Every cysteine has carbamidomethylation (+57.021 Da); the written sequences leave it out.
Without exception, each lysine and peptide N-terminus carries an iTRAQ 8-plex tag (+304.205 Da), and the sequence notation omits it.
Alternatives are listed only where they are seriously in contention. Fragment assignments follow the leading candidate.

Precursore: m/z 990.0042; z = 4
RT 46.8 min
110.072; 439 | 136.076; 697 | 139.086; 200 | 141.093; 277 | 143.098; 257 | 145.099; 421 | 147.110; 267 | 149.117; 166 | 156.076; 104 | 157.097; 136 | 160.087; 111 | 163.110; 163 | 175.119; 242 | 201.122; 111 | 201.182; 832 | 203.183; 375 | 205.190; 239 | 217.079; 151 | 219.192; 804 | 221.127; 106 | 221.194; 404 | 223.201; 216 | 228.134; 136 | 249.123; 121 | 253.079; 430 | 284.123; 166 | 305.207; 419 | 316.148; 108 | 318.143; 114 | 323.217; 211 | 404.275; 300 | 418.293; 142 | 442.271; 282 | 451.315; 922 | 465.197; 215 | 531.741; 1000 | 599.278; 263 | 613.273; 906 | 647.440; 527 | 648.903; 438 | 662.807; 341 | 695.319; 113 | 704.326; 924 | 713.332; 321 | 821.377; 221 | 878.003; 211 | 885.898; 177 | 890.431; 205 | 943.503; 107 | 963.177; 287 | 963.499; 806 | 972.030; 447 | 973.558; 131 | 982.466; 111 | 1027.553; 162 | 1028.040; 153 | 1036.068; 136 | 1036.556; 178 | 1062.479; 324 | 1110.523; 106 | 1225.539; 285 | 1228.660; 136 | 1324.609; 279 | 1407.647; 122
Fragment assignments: 531.74 is b7++; 704.33 is b10-H2O++; 451.32 is y1; 613.27 is b8++; 136.08 is immonium Y; 647.44 is y3; 110.07 is immonium H; 648.90 is y6++; 662.81 is b9++; 1062.48 is b7; 713.33 is b10++; 1225.54 is b8; 442.27 is b1; 1324.61 is b9; 821.38 is b12-H2O++; 465.20 is int(TFSE); 890.43 is b5; 885.90 is b13-H2O++; 217.08 is int(SE); 228.13 is int(VQ); 1407.65 is b10-H2O; 249.12 is int(TF); 201.12 is int(VT); 316.15 is int(SEV); 221.13 is int(TF-CO)
Leading candidate: HGFEDGDYVTFSEVQGMTELNGCKPVK
ID confidence: 90%
Modifications: only the fixed ones
Chemical formula: C153[13C]21H270N43[15N]3O54S2
Calculated monoisotopic mass: 3955.9853 Da
Explained intensity: 48%
Cleavages seen: 9 of 26
Protein match: E1 ubiquitin-activating enzyme (C7M84_022108, A0A423U7J2)
Organism: Penaeus vannamei
Observed mass: 3955.988 Da
Order not shown by the fragments: G2-D5, G6-D7, F11-N21, G22-K24, P25-V26

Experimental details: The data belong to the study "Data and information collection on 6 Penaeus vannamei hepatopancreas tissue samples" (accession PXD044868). Sample species: Penaeus vannamei. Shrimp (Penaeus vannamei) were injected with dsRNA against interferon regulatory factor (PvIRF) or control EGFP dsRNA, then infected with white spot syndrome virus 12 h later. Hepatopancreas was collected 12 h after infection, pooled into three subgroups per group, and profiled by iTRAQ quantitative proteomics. Recorded for this sample: material: hepatopancreas; treatment: white spot syndrome virus infection; time: 12 h post infection. The digestion used trypsin. Instrument | Q Exactive HF.